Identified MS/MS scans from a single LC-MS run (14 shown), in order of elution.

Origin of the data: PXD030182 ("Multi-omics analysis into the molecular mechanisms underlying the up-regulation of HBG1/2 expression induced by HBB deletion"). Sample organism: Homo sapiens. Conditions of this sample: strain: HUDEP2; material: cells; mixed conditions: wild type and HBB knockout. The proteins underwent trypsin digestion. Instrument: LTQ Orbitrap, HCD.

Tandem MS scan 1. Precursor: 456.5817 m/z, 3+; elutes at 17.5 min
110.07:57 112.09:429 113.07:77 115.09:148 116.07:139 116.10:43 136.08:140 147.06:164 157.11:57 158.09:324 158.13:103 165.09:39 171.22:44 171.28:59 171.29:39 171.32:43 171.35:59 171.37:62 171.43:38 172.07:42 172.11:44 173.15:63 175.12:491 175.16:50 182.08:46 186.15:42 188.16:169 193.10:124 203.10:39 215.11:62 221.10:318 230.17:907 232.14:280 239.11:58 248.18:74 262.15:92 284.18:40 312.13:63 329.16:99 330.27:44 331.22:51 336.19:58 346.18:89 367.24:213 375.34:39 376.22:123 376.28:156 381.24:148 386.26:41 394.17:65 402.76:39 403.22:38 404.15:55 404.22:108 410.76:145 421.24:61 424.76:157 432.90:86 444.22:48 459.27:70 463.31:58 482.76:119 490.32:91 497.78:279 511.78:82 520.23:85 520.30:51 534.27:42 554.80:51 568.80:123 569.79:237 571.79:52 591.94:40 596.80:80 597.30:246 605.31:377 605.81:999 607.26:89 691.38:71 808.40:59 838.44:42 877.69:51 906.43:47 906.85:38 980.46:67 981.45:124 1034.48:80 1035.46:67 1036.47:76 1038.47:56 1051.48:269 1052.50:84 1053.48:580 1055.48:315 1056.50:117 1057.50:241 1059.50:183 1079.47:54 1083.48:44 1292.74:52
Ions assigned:
230.17  whole tag
175.12  y1
112.09  immonium R-NH3
158.09  y1-NH3
232.14  y2
424.76  b3^2
381.24  b2^2
568.80  b5^2
376.22  a1
482.76  y6^2
404.22  b1
329.16  y3-NH3
607.26  y5
346.18  y3
520.23  y4
511.78  b4^2
215.11  y2-NH3
157.11  y1-H2O
ID: [+229.1629]-C[+71.0371]K[+229.1629]SC[+71.0371]NGR - strong, 90%
Taxon: Homo sapiens

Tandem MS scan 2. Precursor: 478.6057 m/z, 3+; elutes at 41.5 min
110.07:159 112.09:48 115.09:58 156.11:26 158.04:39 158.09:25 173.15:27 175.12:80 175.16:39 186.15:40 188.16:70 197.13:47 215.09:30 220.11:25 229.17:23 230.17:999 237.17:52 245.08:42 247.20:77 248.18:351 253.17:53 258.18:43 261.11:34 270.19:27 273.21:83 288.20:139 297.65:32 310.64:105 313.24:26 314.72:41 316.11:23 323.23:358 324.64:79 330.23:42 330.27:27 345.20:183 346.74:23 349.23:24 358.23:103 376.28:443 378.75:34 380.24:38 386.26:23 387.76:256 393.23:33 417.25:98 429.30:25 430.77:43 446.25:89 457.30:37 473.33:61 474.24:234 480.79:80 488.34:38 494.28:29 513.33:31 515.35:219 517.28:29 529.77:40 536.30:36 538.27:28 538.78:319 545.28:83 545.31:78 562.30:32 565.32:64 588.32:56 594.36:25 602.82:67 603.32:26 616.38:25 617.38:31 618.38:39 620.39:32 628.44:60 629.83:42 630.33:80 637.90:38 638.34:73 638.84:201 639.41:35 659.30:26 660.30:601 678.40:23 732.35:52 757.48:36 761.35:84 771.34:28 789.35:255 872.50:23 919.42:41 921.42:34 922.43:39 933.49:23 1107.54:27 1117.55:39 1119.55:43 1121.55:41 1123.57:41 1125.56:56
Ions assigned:
230.17  whole tag
660.30  b4
376.28  y1
323.23  y3^2
387.76  y4^2
789.35  b5
474.24  b2
515.35  y2-NH3
345.20  b1
446.25  a2
761.35  a5
545.28  b3
480.79  y6^2
545.31  y7^2
628.44  y3-NH3
112.09  immonium R-NH3
258.18  y2-NH3^2
314.72  y3-NH3^2
529.77  b7^2
536.30  y7-H2O^2
757.48  y4-NH3
378.75  y4-H2O^2
517.28  a3
771.34  b5-H2O
316.11  int EAD
872.50  y5-NH3
ID: [TMT6plex]-DEADELRK[TMT6plex] - very strong, 99%
Bond coverage: 6 of 7 | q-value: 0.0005 | Taxon: Homo sapiens

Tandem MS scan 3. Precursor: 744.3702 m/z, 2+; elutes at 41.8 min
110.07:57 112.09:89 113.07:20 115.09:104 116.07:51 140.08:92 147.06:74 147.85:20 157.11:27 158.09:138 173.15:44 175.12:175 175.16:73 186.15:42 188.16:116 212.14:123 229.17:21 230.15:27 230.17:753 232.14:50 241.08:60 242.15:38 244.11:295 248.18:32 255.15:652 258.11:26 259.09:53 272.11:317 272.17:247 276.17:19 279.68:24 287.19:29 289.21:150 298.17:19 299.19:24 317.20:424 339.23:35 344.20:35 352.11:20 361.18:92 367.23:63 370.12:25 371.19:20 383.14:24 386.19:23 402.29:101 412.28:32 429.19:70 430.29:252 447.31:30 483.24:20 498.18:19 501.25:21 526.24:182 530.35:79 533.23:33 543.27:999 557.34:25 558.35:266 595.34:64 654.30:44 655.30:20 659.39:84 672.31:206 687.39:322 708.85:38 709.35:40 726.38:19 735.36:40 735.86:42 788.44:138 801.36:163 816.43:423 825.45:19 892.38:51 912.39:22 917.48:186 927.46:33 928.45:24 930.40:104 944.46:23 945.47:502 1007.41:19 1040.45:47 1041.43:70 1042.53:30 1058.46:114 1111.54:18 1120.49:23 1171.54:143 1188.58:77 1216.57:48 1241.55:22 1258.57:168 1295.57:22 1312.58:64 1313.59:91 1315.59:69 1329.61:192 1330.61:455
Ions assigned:
543.27  y4
230.17  whole tag
255.15  y2-NH3
945.47  b6
317.20  b1
816.43  b5
687.39  b4
272.11  int PC[+71.0371]
244.11  int PC[+71.0371]-CO
558.35  b3
430.29  b2
272.17  y2
672.31  y5
917.48  a6
526.24  y4-NH3
175.12  y1
801.36  y6
289.21  a1
1171.54  y9
158.09  y1-NH3
788.44  a5
1058.46  y8
930.40  y7
402.29  a2
112.09  immonium R-NH3
659.39  a4
530.35  a3
1188.58  a8
1041.43  y8-NH3
429.19  y3-NH3
241.08  int EE-H2O
259.09  int EE
1216.57  b8
1040.45  y8-H2O
654.30  y5-H2O
735.86  p-NH3^2
735.36  p-H2O^2
242.15  int LQ
927.46  b6-H2O
412.28  b2-H2O
1042.53  b7
157.11  y1-H2O
258.11  int QE
928.45  b6-NH3
912.39  y7-H2O
371.19  int LQE
ID: [+229.1629]-SLQEEEPC[+71.0371]PR - strong, 90%
Taxon: Homo sapiens

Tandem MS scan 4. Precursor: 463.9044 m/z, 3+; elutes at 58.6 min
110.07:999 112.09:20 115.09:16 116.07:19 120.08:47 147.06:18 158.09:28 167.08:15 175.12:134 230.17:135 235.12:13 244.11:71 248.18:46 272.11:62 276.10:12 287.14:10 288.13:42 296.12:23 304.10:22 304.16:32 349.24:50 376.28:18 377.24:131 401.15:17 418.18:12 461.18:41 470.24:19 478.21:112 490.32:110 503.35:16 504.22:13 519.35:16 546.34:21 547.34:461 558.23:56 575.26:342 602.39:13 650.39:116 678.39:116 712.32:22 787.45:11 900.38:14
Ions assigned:
110.07  immonium H
547.34  b3
575.26  y4
230.17  whole tag
175.12  y1
377.24  b1
650.39  a4
678.39  b4
478.21  y3
490.32  b2
244.11  int PC[+71.0371]-CO
272.11  int PC[+71.0371]
558.23  y4-NH3
349.24  a1
120.08  immonium F
288.13  y4^2
461.18  y3-NH3
304.16  y2
158.09  y1-NH3
712.32  y5
304.10  int C[+71.0371]E
112.09  immonium R-NH3
401.15  int PC[+71.0371]E
519.35  a3
900.38  y7
235.12  int HP
276.10  int C[+71.0371]E-CO
287.14  y2-NH3
ID: [+229.1629]-FLGMHPC[+71.0371]ER - strong, 90%
Taxon: Homo sapiens

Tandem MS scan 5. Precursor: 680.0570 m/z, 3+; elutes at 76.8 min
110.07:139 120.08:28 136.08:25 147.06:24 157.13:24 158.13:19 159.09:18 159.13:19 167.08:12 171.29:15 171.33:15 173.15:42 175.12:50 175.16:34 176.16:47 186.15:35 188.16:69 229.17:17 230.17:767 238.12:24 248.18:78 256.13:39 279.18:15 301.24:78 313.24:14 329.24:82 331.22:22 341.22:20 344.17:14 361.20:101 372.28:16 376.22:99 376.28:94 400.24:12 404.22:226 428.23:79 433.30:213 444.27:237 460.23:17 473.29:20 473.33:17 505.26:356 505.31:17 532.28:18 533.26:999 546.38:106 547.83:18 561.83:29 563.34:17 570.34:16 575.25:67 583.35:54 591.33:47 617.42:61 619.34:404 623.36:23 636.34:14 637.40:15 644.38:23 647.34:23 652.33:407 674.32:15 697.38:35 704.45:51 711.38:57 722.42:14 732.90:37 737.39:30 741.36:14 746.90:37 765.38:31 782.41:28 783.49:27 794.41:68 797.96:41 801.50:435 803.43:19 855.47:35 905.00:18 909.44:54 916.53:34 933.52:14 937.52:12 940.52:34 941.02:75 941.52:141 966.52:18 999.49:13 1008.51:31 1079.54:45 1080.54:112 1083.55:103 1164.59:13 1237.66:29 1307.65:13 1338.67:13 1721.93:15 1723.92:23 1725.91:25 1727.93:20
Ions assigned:
230.17  whole tag
801.50  y6
619.34  b6^2
444.27  b2
433.30  y2
546.38  y3
376.28  y1
329.24  b1
301.24  a1
794.41  int DFC[+71.0371]K[+229.1629]
617.42  y4
711.38  b8^2
704.45  y5
591.33  b3
797.96  y10^2
256.13  int PSA
746.90  b9^2
855.47  y11^2
916.53  y7
765.38  b4
737.39  a4
561.83  b5^2
1237.66  b6
120.08  immonium F
783.49  y6-H2O
238.12  int PSA-H2O
647.34  int C[+71.0371]K[+229.1629]D
803.43  b10^2
563.34  a3
637.40  y8^2
ID: [+229.1629]-VDFC[+71.0371]K[+229.1629]DPSAIGK[+229.1629] - strong, 90%
Taxon: Homo sapiens

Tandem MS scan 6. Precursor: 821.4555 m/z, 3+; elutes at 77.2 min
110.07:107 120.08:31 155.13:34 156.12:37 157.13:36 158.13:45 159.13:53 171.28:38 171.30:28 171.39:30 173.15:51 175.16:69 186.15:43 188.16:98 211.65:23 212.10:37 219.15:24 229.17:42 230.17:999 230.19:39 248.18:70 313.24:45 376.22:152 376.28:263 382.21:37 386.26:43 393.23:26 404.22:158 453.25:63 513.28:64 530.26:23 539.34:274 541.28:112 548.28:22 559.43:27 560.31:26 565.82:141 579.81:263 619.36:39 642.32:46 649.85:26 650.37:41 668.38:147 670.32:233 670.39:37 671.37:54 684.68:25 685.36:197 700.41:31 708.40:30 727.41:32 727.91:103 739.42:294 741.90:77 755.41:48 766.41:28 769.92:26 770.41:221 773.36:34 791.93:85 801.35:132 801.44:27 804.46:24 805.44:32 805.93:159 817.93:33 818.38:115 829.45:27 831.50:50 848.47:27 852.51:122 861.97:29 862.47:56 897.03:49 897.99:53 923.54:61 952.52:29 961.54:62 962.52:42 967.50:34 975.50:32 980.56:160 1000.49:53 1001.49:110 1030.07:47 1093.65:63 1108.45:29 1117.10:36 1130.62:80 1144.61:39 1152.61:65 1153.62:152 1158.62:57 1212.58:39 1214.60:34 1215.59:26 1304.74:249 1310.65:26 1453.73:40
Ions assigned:
230.17  whole tag
739.42  y4
539.34  y2
376.28  y1
579.81  b5^2
1304.74  y10
670.32  b3
770.41  b9^2
685.36  b7^2
980.56  y7
805.93  b10^2
404.22  b1
376.22  a1
668.38  y3
801.35  b4
852.51  y5
541.28  b2
110.07  immonium H
1130.62  a5
741.90  b8^2
513.28  a2
453.25  int PNLGA
1093.65  y8
961.54  y13^2
923.54  y6
1158.62  b5
862.47  b11^2
897.99  b12^2
831.50  y11^2
897.03  y12^2
755.41  int HEMK[+229.1629]
1030.07  y14^2
642.32  a3
962.52  b13^2
650.37  y3-H2O
212.10  int PN
773.36  a4
ID: [+229.1629]-C[+71.0371]HEMK[+229.1629]PNLGAIAEYK[+229.1629] - strong, 90%
Taxon: Homo sapiens

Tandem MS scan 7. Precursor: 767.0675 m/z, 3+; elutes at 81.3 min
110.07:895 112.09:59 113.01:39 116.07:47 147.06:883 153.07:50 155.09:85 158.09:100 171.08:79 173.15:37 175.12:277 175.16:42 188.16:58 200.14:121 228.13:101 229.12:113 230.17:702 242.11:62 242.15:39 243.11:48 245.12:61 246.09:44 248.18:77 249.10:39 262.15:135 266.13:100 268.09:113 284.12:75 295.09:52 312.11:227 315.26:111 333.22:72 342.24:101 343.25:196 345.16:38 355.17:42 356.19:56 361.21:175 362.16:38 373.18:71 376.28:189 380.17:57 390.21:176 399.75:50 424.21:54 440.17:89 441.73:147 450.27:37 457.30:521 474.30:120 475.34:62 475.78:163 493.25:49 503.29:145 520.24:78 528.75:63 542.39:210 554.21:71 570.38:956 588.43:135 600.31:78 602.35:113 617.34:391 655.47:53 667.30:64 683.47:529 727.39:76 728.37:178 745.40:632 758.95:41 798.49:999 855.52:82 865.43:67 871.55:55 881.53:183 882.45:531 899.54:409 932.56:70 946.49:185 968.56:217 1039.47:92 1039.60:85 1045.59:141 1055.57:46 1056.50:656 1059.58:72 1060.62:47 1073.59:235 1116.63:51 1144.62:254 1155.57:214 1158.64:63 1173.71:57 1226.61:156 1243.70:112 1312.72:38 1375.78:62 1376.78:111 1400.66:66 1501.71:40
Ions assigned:
798.49  b5
570.38  b3
110.07  immonium H
230.17  whole tag
1056.50  y8
745.40  y6
882.45  y7
683.47  b4
457.30  b2
899.54  b6
617.34  y5
175.12  y1
1144.62  b8
1073.59  b7
312.11  int C[+71.0371]H
1155.57  y9
542.39  a3
343.25  b1
946.49  b14-H2O^2
881.53  b6-H2O
728.37  y6-NH3
390.21  y3
1226.61  y10
441.73  y7^2
503.29  y4
1045.59  a7
262.15  y2
200.14  int NL-CO
229.12  int LD
1243.70  b9
315.26  a1
228.13  int NL
158.09  y1-NH3
266.13  int HQ
1039.47  y8-NH3
440.17  int C[+71.0371]HQ
520.24  y8-NH3^2
600.31  y5-NH3
727.39  y6-H2O
284.12  int C[+71.0371]H-CO
373.18  y3-NH3
554.21  int C[+71.0371]HQN
865.43  y7-NH3
1400.66  y11
528.75  y8^2
245.12  y2-NH3
112.09  immonium R-NH3
380.17  int HQN
356.19  int QNI
871.55  a6
655.47  a4
1116.63  a8
493.25  int HQNI
243.11  int QN
1055.57  b7-H2O
246.09  int C[+71.0371]A
1501.71  y12
242.15  int IQ
345.16  int C[+71.0371]AV
ID: [+229.1629]-LNLLDTC[+71.0371]AVC[+71.0371]HQNIQSR - strong, 90%
Taxon: Homo sapiens

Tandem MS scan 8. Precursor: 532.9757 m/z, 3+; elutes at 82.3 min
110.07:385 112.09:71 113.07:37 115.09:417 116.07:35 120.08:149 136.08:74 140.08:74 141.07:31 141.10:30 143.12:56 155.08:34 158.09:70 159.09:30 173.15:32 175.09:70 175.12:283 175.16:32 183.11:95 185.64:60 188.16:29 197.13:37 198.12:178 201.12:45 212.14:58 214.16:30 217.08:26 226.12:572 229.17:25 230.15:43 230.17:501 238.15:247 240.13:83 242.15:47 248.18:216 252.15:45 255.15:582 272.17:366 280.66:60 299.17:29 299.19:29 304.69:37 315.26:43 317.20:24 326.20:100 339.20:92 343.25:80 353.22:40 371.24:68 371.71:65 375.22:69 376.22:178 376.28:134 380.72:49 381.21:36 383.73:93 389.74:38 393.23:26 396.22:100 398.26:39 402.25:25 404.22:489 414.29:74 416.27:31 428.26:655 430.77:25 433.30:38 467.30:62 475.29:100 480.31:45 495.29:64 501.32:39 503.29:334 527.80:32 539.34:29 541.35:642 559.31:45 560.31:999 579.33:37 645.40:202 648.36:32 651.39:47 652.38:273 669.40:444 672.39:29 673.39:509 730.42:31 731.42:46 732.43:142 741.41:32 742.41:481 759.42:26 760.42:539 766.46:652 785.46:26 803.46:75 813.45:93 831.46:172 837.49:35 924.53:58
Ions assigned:
560.31  b3
428.26  y4
766.46  y7
541.35  y5
255.15  y2-NH3
226.12  int PQ
760.42  b5
673.39  b4
230.17  whole tag
404.22  b1
742.41  b5-H2O
669.40  y6
272.17  y2
503.29  b2
175.12  y1
652.38  y6-NH3
645.40  a4
198.12  int PQ-CO
376.22  a1
831.46  b6
732.43  a5
475.29  a2
396.22  int PQLG
183.11  int LS-H2O
383.73  y7^2
813.45  b6-H2O
339.20  int PQL
803.46  a6
112.09  immonium R-NH3
158.09  y1-NH3
375.22  y7-NH3^2
371.24  y3
495.29  int PQLGV
924.53  y9
242.15  int QL
201.12  int LS
197.13  int VP
837.49  y8
214.16  int QL-CO
299.17  int QLG
ID: [+229.1629]-C[+71.0371]VGLSAPQLGVPR - strong, 90%
Taxon: Homo sapiens

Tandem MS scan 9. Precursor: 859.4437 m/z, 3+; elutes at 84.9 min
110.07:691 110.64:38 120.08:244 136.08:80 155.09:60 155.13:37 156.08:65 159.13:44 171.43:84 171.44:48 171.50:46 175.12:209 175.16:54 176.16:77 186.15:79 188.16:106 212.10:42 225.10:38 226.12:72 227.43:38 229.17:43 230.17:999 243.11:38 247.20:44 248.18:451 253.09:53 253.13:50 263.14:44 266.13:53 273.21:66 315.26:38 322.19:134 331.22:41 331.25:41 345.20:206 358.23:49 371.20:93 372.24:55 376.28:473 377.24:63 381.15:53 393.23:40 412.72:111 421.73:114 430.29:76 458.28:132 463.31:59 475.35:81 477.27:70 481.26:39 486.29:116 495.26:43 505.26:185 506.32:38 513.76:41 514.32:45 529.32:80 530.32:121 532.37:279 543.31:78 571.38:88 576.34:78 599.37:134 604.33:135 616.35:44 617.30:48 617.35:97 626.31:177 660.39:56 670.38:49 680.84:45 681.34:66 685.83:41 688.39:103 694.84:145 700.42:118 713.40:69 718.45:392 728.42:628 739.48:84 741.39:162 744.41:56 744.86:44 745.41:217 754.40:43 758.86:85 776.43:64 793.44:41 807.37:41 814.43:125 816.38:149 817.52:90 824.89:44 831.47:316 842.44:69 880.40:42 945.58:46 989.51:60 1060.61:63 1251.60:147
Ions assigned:
230.17  whole tag
110.07  immonium H
376.28  y1
718.45  y4
532.37  y3
120.08  immonium F
505.26  b2
626.31  b8^2
741.39  b4
816.38  b11^2
1251.60  b8
694.84  b9^2
604.33  b3
421.73  b5^2
412.72  b5-H2O^2
371.20  b4^2
817.52  y5
758.86  b10^2
475.35  y2
576.34  a3
477.27  a2
842.44  b5
713.40  a4
1060.61  y7
989.51  b6
381.15  int DHQ
617.30  b8-H2O^2
945.58  y6
495.26  b6^2
880.40  b12^2
685.83  b9-H2O^2
807.37  b11-H2O^2
331.22  b1
ID: [+229.1629]-TC[+71.0371]VHTFFDHQDQVWGVK[+229.1629] - strong, 90%
Taxon: Homo sapiens

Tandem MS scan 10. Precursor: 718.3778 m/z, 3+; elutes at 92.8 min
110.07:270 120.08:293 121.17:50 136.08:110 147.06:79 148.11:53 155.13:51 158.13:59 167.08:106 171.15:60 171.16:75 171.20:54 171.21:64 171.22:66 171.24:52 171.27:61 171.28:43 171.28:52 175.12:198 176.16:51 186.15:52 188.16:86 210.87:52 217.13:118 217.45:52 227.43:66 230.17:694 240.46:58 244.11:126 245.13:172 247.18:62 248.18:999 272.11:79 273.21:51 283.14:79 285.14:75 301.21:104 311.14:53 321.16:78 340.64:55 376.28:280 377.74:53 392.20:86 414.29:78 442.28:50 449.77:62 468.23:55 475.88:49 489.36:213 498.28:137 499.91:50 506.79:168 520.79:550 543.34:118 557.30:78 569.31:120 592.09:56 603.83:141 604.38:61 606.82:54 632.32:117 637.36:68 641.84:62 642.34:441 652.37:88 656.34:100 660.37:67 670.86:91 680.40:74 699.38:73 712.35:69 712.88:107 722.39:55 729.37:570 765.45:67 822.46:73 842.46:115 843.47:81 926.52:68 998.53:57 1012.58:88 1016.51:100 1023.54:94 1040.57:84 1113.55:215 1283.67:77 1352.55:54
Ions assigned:
230.17  whole tag
729.37  y5
520.79  b8^2
120.08  immonium F
1113.55  y8
175.12  y1
498.28  b2-NH3
569.31  b9^2
632.32  y4
842.46  y6
136.08  immonium Y
712.88  b11^2
656.34  b10^2
1016.51  y7
1023.54  b8-NH3
1012.58  a8
652.37  b4-NH3
392.20  int PFF
1040.57  b8
321.16  y2-NH3
822.46  b6-NH3
712.35  y5-NH3
926.52  b7
765.45  b5-NH3
468.23  y3-NH3
ID: [+229.1629]-ERPGLGSNPC[+71.0371]IPFFYR - strong, 90%
Taxon: Homo sapiens

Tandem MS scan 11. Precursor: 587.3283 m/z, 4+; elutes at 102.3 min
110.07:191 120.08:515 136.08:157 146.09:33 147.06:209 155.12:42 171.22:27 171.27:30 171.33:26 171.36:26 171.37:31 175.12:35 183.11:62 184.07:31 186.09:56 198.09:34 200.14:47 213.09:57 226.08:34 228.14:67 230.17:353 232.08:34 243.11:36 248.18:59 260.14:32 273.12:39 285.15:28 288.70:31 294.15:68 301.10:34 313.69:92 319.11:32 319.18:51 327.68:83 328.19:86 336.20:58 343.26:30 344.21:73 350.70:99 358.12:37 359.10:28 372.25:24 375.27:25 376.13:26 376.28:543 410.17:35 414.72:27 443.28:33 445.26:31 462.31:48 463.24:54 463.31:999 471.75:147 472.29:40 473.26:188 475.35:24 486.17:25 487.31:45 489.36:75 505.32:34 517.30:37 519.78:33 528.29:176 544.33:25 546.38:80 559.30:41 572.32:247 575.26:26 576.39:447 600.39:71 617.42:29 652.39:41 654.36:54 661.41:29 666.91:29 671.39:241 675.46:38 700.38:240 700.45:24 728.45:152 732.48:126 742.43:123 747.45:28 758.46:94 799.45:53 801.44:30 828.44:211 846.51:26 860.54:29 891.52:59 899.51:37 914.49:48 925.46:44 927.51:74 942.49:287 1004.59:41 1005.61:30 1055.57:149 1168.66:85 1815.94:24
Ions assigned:
463.31  y2
376.28  y1
576.39  y3
230.17  whole tag
942.49  b6
700.38  b4
828.44  b5
473.26  b2
1055.57  b7
732.48  y5
1168.66  b8
344.21  b1
228.14  int AGV
186.09  int GAG
914.49  a6
925.46  b6-NH3
559.30  a3
1004.59  y9
273.12  int GSGA
675.46  y4
301.10  int C[+71.0371]GS-H2O
319.11  int C[+71.0371]GS
288.70  y3^2
445.26  a2
860.54  y7
376.13  int C[+71.0371]GSG
ID: [+229.1629]-NENLQNLLC[+71.0371]GSGAGVISK[+229.1629] - strong, 90%
Taxon: Homo sapiens

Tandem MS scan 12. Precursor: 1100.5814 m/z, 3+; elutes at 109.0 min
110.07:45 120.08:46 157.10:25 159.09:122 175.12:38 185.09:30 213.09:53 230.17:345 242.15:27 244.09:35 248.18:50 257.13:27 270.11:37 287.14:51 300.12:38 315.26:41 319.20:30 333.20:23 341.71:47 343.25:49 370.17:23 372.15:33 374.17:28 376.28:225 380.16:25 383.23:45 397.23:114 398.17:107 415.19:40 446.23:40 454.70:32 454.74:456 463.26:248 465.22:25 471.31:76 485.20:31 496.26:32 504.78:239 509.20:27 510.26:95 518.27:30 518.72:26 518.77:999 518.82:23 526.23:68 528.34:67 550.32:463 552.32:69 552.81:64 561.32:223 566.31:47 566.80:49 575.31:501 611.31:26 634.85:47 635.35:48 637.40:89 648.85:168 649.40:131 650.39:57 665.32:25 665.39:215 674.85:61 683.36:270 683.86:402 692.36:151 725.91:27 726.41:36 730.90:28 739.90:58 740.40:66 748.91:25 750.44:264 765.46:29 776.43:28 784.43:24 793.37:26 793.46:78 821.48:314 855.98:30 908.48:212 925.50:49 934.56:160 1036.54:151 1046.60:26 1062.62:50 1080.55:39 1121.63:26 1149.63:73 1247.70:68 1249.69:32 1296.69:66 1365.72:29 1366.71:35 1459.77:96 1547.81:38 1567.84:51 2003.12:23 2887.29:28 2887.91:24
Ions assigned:
518.77  b7^2
575.31  b8^2
550.32  y2
454.74  b6^2
683.86  b10-H2O^2 isotope
230.17  whole tag
821.48  y5
683.36  b10-H2O^2
750.44  y4
376.28  y1
665.39  b4
908.48  b6
648.85  b9^2
934.56  y6
1036.54  b7
692.36  b10^2
159.09  immonium W
397.23  b5^2
398.17  int PDGQ
1459.77  y11
510.26  b7-NH3^2
637.40  a4
793.46  b5
471.31  b2
1149.63  b8
1247.70  y9
526.23  int PDGQQ
528.34  b3
1296.69  b9
740.40  b11-H2O^2 isotope
739.90  b11-H2O^2
213.09  int PD
1567.84  b12
1062.62  y7
343.25  b1
566.80  b8-NH3^2
566.31  b8-H2O^2
120.08  immonium F
110.07  immonium H
315.26  a1
446.23  b6-NH3^2
300.12  int SPD
270.11  int PDG
244.09  int QD
1366.71  b10-H2O isotope
372.15  int QDQ
185.09  int SP
1365.72  b10-H2O
765.46  a5
776.43  b5-NH3
257.13  int QQ
242.15  int QI
1121.63  a8
748.91  b11^2
157.10  int SP-CO
784.43  b12^2
333.20  b4^2
ID: [+229.1629]-LQGHQDQIFSLAWSPDGQQLATVC[+71.0371]K[+229.1629] - strong, 90%
Taxon: Homo sapiens

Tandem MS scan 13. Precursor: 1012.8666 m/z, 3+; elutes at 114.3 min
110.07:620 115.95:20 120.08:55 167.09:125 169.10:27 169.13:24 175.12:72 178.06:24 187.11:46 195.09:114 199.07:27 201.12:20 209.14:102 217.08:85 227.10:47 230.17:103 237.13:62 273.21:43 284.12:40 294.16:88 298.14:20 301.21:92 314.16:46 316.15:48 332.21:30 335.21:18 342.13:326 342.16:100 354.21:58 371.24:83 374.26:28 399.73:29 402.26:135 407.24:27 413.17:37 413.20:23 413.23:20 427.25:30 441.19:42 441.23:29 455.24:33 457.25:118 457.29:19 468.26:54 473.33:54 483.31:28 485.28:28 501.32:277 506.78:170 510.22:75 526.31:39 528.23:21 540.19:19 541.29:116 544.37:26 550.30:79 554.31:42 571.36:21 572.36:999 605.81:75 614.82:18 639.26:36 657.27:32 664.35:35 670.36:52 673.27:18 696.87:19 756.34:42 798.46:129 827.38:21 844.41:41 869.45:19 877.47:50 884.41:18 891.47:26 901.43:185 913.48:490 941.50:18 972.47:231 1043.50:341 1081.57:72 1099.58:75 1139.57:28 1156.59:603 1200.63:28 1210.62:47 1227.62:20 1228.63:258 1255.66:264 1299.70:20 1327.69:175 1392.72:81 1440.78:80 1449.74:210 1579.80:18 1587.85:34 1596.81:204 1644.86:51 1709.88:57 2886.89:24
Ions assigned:
572.36  b4
110.07  immonium H
1156.59  y11
913.48  b7
1043.50  y10
342.13  int PED
501.32  b3
1255.66  y12
1228.63  b10
972.47  y9
1449.74  y14
1596.81  y15
901.43  y8
1327.69  b11
402.26  b2
798.46  b6
167.09  int GH-CO
195.09  int GH
230.17  whole tag
209.14  int HV-CO
342.16  int FGH
301.21  b1
294.16  int GHV
217.08  int SE
371.24  y3
1392.72  y13
1440.78  b12
1099.58  b9
175.12  y1
1081.57  b9-H2O
237.13  int HV
354.21  y3-NH3
1709.88  y16
120.08  immonium F
473.33  a3
468.26  y4-NH3
670.36  y6
1644.86  b14
316.15  int VSE
227.10  int PE
1210.62  b10-H2O
187.11  int VS
273.21  a1
844.41  y7
413.17  int APED
1587.85  b13
455.24  int IFGH
657.27  int PEDVSE
441.23  int FGHV
374.26  a2
485.28  y4
1139.57  y11-NH3
1200.63  a10
483.31  b3-H2O
169.10  int AP
199.07  int SE-H2O
407.24  int GHVL
891.47  b15^2
544.37  a4
827.38  y7-NH3
528.23  int PEDVS
1299.70  a11
298.14  int APE
201.12  int TV
696.87  y13^2
884.41  y8-NH3
ID: [+229.1629]-ATVAPEDVSEVIFGHVLAAGC[+71.0371]GQNPVR - strong, 90%
Taxon: Homo sapiens

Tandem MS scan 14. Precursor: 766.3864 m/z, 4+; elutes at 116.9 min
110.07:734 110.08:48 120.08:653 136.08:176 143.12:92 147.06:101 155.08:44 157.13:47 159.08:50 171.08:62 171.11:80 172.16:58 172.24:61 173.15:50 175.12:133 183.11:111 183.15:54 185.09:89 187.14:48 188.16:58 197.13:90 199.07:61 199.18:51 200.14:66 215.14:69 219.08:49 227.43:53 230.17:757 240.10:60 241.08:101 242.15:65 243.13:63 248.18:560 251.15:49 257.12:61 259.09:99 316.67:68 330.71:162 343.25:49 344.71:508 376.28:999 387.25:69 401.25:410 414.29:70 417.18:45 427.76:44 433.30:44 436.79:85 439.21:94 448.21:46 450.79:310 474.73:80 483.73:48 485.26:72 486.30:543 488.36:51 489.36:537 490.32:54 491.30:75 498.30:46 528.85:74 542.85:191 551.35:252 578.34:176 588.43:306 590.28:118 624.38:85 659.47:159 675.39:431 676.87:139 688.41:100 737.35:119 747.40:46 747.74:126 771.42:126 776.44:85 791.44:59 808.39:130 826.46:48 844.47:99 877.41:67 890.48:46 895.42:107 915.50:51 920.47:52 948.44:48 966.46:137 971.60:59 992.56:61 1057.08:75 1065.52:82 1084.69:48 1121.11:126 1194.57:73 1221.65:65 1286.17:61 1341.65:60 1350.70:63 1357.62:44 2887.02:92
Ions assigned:
376.28  y1
230.17  whole tag
120.08  immonium F
675.39  y4
578.34  y3
966.46  b7
808.39  b5
737.35  b4
590.28  b3
895.42  b6
776.44  y5
1065.52  b8
491.30  y2
1194.57  b9
877.41  b6-H2O
948.44  b7-H2O
417.18  int EC[+71.0371]L
ID: [+229.1629]-DAC[+71.0371]FASAVEC[+71.0371]LQQISTTFTPSDK[+229.1629] - strong, 90%
Taxon: Homo sapiens